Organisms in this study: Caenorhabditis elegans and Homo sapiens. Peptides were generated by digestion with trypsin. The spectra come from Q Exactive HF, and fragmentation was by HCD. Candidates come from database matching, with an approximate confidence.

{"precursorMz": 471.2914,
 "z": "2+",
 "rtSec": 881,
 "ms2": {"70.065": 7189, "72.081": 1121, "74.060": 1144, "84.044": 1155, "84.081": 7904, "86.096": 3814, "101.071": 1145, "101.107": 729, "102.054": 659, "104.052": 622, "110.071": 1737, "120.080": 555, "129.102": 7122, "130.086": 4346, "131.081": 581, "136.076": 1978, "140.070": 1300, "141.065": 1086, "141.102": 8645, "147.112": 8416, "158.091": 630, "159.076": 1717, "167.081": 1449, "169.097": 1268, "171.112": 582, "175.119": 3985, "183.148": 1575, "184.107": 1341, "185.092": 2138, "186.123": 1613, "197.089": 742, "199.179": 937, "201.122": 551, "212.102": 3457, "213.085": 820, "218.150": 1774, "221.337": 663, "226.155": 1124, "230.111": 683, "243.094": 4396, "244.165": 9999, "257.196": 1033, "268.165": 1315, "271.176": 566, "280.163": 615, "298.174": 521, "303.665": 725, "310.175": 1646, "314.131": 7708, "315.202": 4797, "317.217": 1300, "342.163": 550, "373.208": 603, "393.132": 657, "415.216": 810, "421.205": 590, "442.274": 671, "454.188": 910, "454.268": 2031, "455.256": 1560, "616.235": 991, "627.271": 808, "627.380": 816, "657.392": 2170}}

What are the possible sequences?
K(cam)VAVATPAK (probable, 85%)

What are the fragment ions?
70.065: immonium P
72.081: immonium V
74.060: immonium T
84.081: immonium K-NH3
101.107: immonium K
129.102: y1-H2O
130.086: y1-NH3
147.112: y1
201.122: y2-NH3
218.150: y2
257.196: a2
268.165: b2-NH3
298.174: y3-NH3
315.202: y3
627.380: b6
657.392: y7

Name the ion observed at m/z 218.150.
m/z 218.150 = y2; the last 2 residues (AK), charge 1+.